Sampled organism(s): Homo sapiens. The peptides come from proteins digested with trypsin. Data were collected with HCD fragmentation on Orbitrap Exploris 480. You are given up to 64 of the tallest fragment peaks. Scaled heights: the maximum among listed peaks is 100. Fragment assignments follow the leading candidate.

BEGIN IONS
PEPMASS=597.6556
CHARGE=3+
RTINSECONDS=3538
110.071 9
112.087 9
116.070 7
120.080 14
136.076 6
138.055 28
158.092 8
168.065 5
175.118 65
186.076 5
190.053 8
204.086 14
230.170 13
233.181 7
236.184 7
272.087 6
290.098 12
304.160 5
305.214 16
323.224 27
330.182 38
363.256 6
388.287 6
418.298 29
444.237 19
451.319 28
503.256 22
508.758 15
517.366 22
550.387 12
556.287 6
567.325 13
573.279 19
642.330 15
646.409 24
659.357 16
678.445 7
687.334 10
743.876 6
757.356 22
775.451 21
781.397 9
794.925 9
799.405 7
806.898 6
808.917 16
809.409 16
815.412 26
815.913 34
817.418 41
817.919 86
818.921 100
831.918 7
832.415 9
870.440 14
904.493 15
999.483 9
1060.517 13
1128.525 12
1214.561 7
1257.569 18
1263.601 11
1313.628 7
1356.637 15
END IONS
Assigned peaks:
mz,ion
175.118,y1+ +R
304.160,y2+ +E
503.256,y4+ +AQ
659.357,y5+ +R
330.182,y5++
444.237,y7++ +LD
508.758,y8++ +E
573.279,y9++ +E
687.334,y11++ +VE
418.298,b1+ +[TMTpro]-L
517.366,b2+ +V
646.409,b3+ +E
775.451,b4+ +E
904.493,b5+ +E
808.917,b11++
158.092,y1-NH3+
642.330,y5-NH3+
757.356,y6-NH3+
870.440,y7-NH3+
999.483,y8-NH3+
1128.525,y9-NH3+
1257.569,y10-NH3+
1356.637,y11-NH3+
112.087,imm(R-NH3)
305.214,whole tag
Possible peptides:
1. [TMTpro]-LVEEELDRAQER: 99%
Molecular formula: C69[13C]7H128N20[15N]2O27
Theoretical neutral mass: 1789.9495 Da
Error: -2.5 ppm
Matched intensity: 42%
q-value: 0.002